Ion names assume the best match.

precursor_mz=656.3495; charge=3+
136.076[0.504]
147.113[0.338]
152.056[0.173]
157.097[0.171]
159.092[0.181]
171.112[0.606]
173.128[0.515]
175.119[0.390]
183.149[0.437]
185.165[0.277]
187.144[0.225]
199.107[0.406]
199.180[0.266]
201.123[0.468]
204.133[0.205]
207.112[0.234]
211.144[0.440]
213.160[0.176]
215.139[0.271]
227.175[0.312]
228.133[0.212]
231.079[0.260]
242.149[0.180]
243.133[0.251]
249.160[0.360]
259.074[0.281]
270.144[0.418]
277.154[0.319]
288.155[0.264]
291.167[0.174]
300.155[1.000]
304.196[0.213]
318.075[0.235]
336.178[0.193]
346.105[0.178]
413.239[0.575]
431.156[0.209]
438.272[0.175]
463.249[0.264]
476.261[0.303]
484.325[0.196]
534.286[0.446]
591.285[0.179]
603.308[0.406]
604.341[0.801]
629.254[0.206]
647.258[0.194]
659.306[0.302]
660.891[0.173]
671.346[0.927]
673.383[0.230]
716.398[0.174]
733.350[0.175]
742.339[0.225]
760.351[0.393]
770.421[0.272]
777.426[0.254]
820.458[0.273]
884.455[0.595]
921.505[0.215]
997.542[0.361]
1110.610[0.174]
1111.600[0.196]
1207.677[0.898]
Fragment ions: 147.113 -> y1 | 171.112 -> a2 | 199.107 -> b2 | 204.133 -> y2 | 270.144 -> int(SSL-H2O) | 288.155 -> int(SSL) | 291.167 -> y3 | 336.178 -> y7(2+) | 346.105 -> int(PC[Carboxymethyl]S) | 438.272 -> int(PLLN) | 463.249 -> y5 | 534.286 -> y6 | 604.341 -> y12(2+) | 629.254 -> b6-H2O | 659.306 -> int(PC[Carboxymethyl]SSLL) | 660.891 -> y13(2+) | 671.346 -> y7 | 742.339 -> b7-H2O | 760.351 -> b7 | 770.421 -> y8 | 884.455 -> y9 | 997.542 -> y10 | 1110.610 -> y11 | 1207.677 -> y12
Likeliest peptide: TPC[Carboxymethyl]SSLLPLLNVHAATSGK
Match probability: 0.99
Modifications: carboxymethylation on C3; Chemical formula: C85H143N23O28S; Calculated monoisotopic mass: 1966.0194 Da; Matched intensity: 43%; Bond coverage: 13 of 18; Source protein: Spermatosis associated serine rich 2 like (SPATS2L, F6PGU9); Protein's organism: Callithrix jacchus; Observed mass: 1966.027 Da; Order not shown by the fragments: T1-P2, C3-L6, A15-T16

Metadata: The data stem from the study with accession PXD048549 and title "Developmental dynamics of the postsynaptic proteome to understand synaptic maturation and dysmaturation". Organisms in this study: Callithrix jacchus and Mus musculus. The digesting enzyme was trypsin. Peptides were fragmented with HCD and the spectra were recorded on Q Exactive HF-X.